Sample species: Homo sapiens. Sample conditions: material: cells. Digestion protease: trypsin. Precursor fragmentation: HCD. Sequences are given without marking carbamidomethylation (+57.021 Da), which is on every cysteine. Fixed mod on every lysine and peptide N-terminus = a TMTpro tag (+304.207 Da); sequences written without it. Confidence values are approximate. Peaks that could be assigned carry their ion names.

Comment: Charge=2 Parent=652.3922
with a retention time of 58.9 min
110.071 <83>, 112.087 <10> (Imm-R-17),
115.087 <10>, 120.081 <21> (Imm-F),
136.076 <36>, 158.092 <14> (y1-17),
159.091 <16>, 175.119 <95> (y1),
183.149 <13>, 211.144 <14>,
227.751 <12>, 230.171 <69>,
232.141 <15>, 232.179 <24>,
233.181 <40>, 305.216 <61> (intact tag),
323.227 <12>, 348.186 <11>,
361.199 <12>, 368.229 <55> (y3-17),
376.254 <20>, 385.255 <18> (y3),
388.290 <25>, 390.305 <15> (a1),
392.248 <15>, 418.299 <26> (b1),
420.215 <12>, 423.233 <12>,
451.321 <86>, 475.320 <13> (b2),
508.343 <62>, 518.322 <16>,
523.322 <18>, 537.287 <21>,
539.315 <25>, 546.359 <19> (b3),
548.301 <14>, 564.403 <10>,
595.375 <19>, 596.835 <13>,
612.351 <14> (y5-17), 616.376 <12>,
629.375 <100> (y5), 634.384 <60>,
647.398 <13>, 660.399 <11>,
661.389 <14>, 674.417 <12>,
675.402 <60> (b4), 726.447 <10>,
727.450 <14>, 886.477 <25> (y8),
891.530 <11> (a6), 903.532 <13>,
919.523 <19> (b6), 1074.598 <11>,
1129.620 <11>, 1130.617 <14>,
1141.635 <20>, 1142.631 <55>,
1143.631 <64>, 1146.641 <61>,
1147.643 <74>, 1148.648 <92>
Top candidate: LGAEPFPLR (very likely, 90%)
PTMs: only the fixed ones | Chemical formula: C55[13C]7H99N13[15N]2O15 | Calculated monoisotopic mass: 1302.7621 Da | Precursor error: +6.0 ppm | Explained intensity: 31% | Protein: TRPM8 channel-associated factor 1 (TCAF1, Q9Y4C2) | Protein positions: 701-709 | Observed mass: 1302.770 Da